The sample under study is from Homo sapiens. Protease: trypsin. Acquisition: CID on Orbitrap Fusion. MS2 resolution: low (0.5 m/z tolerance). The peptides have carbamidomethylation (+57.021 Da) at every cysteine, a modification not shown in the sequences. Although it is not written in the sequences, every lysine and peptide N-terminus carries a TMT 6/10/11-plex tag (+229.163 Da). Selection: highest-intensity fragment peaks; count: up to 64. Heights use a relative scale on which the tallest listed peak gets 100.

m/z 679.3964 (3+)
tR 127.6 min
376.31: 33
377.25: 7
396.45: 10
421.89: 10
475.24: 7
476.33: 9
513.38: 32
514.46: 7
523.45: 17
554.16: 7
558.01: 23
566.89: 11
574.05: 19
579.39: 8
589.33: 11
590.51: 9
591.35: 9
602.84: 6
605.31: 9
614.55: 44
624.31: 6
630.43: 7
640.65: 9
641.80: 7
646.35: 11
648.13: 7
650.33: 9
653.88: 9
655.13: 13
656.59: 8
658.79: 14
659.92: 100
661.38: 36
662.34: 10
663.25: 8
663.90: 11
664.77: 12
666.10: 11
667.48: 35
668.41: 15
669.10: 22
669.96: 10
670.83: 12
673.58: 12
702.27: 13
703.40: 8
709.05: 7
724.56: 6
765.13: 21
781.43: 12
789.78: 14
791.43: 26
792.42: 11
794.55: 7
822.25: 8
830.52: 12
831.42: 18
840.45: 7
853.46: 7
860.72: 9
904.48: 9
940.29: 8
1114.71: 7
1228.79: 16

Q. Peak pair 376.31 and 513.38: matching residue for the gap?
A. With a residue mass of 137.06, histidine (H) matches the gap of 137.07.

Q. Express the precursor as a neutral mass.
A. Multiplying (m/z − 1.00728) by 3 gives a neutral mass of 2035.167 Da.

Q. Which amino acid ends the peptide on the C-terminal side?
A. That is lysine (K).

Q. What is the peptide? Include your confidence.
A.
* FVLLSAQGSLMFHK (99%)

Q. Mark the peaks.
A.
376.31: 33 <y1>
377.25: 7 <?>
396.45: 10 <y4++>
421.89: 10 <?>
475.24: 7 <?>
476.33: 9 <b2>
513.38: 32 <y2>
514.46: 7 <?>
523.45: 17 <b8++>
554.16: 7 <y13+++>
558.01: 23 <b9-H2O++>
566.89: 11 <b9++>
574.05: 19 <?>
579.39: 8 <?>
589.33: 11 <b3>
590.51: 9 <?>
591.35: 9 <?>
602.84: 6 <?>
605.31: 9 <?>
614.55: 44 <b10-H2O++>
624.31: 6 <y9++>
630.43: 7 <?>
640.65: 9 <?>
641.80: 7 <?>
646.35: 11 <?>
648.13: 7 <?>
650.33: 9 <?>
653.88: 9 <?>
655.13: 13 <?>
656.59: 8 <?>
658.79: 14 <?>
659.92: 100 <?>
661.38: 36 <?>
662.34: 10 <?>
663.25: 8 <?>
663.90: 11 <?>
664.77: 12 <?>
666.10: 11 <?>
667.48: 35 <y10++>
668.41: 15 <?>
669.10: 22 <?>
669.96: 10 <?>
670.83: 12 <?>
673.58: 12 <p-H2O+++>
702.27: 13 <?>
703.40: 8 <?>
709.05: 7 <?>
724.56: 6 <y11++>
765.13: 21 <?>
781.43: 12 <y12++>
789.78: 14 <?>
791.43: 26 <y4>
792.42: 11 <y4 isotope>
794.55: 7 <?>
822.25: 8 <?>
830.52: 12 <y13++>
831.42: 18 <b13++>
840.45: 7 <?>
853.46: 7 <?>
860.72: 9 <b6>
904.48: 9 <y5>
940.29: 8 <?>
1114.71: 7 <b9-H2O>
1228.79: 16 <?>

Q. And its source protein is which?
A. Nuclear pore complex protein Nup155 (NUP155, O75694), residues 500 to 513.